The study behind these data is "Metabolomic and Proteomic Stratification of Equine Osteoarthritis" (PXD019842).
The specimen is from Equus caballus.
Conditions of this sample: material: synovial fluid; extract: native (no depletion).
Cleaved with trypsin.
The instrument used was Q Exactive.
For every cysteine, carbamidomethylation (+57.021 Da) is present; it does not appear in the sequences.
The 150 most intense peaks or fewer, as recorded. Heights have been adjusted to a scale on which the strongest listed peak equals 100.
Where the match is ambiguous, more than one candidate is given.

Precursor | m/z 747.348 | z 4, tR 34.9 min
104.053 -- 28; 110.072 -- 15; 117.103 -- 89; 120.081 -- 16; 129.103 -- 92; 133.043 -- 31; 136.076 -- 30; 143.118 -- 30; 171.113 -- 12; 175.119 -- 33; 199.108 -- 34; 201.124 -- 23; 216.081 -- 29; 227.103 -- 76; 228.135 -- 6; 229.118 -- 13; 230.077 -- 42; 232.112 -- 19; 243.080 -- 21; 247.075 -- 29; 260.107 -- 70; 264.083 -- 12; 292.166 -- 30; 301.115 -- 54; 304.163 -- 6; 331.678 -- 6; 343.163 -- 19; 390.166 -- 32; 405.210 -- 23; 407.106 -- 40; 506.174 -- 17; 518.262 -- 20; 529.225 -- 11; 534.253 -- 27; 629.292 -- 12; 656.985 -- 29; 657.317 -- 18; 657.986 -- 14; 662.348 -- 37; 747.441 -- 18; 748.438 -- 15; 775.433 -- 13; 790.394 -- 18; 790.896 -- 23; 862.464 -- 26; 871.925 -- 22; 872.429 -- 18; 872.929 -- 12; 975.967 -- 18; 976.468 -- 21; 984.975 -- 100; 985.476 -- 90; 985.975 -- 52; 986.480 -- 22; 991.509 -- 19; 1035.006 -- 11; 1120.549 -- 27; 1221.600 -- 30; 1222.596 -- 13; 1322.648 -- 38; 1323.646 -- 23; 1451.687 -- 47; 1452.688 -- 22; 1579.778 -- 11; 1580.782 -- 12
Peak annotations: 104.053 imm M, 133.043 imm C(cam), 136.076 imm Y, 143.118 int(AV-CO), 171.113 int(AV), 175.119 y1, 199.108 int(PE-CO), 201.124 int(SI), 227.103 int(PE), 228.135 int(LN), 229.118 int(DL), 230.077 int(ND), 232.112 a2, 247.075 int(MD), 260.107 b2, 292.166 int(YK), 301.115 int(NDA), 304.163 y2, 331.678 y5^2, 343.163 int(DLN), 390.166 int(PEY), 405.210 y3, 407.106 int(CMD), 506.174 b4, 518.262 int(PEYK), 534.253 y4, 656.985 y16^3, 657.317 y16^3 M+1, 662.348 y5, 775.433 y6, 790.394 y13^2, 790.896 y13^2 M+1, 862.464 y7, 871.925 y14^2, 872.429 y14^2 M+1, 872.929 y14^2 M+2, 975.967 y16-H2O^2, 976.468 y16-H2O^2 M+1, 984.975 y16^2, 985.476 y16^2 M+1, 985.975 y16^2 M+2, 986.480 y16^2 M+3, 991.509 y8, 1120.549 y9, 1221.600 y10, 1222.596 y10 M+1, 1322.648 y11, 1323.646 y11 M+1, 1451.687 y12, 1452.688 y12 M+1, 1579.778 y13, 1580.782 y13 M+1
Putative peptide: VCMDLNDAVPEYKETTEESIKETER 0.99
Elemental formula: C124H200N32O49S2; Calculated mass: 2985.3583 Da; Observed mass: 2985.363 Da; Order taken from the database: V1-C2, M3-D4, L5-V9, P10-E11